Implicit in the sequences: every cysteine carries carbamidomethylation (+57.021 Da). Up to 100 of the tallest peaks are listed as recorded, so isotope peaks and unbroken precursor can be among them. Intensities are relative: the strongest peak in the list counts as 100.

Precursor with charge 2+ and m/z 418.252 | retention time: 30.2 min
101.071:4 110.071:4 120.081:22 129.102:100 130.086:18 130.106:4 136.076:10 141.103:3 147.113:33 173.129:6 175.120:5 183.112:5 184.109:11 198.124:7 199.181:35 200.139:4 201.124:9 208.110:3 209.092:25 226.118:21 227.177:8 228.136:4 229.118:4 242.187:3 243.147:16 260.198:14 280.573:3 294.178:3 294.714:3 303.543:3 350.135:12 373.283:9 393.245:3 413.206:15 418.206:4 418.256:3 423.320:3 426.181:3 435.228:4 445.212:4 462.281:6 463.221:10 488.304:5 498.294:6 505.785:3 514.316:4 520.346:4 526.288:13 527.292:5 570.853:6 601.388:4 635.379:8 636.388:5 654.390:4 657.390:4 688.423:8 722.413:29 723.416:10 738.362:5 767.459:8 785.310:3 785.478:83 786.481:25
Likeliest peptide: ISDFLLK
Confidence: 0.95
Formula: C40H66N8O11
Order not fixed by the main ion series: none
Fragment matches: 129.102: y1-H2O+, 147.113: y1+, 722.413: y6+, 120.081: Imm-F, 130.086: y1-NH3+, 260.198: y2+, 350.135: internal SDF, 463.221: b4+, 723.416: y6+ 13C, 373.283: y3+, 201.124: b2+, 635.379: y5+, 173.129: a2+, 183.112: b2-H2O+, 636.388: y5+ 13C, 445.212: b4-H2O+, 520.346: y4+, 130.106: y1-H2O+ 13C, 435.228: a4+, 242.187: y2-H2O+

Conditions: Recorded for this sample: organism: Plasmodium falciparum; strain: NF54; extract: streptavidin pull-down of biotinylated proteins; method: nanoLC-MS/MS Orbitrap Exploris 480 DDA positive mode. Peptides were produced with trypsin as the protease. These are HCD spectra.